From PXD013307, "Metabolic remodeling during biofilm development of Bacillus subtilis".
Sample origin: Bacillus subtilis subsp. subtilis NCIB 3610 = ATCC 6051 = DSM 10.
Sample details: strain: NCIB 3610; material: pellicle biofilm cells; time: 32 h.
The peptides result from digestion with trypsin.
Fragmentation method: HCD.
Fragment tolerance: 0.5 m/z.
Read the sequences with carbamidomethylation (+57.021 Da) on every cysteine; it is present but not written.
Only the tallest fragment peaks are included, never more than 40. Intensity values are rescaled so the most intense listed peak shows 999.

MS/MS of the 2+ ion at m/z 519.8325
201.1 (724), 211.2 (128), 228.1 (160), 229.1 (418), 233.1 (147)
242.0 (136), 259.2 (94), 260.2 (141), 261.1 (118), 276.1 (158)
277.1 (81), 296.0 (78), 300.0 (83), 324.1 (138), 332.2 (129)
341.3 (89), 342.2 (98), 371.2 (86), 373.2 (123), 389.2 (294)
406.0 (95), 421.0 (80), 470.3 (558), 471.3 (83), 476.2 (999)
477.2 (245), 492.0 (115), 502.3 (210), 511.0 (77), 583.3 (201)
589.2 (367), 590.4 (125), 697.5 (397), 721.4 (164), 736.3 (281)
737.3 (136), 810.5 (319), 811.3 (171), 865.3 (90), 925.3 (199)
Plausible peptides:
#1 DLLNIPIIK | confident
PTMs: none
Chemical formula: C49H87N11O13
Calculated mass: 1037.6485 Da
Intensity explained: 43%
Bonds covered: 6 of 8
Species: Bacillus subtilis
Order not shown by the fragments: D1-L2, I8-K9
Peak labels: y2 +IK = 260.2 | y3 +I = 373.2 | y4 +P = 470.3 | y5 +I = 583.3 | y6 +N = 697.5 | y7 +L = 810.5 | y7++ = 406.0 | b2 +DL = 229.1 | b3 +L = 342.2 | b3-H2O = 324.1 | a2 = 201.1 | prec-H2O++ = 511.0 | y4 iso1 = 471.3 | y7 iso1 = 811.3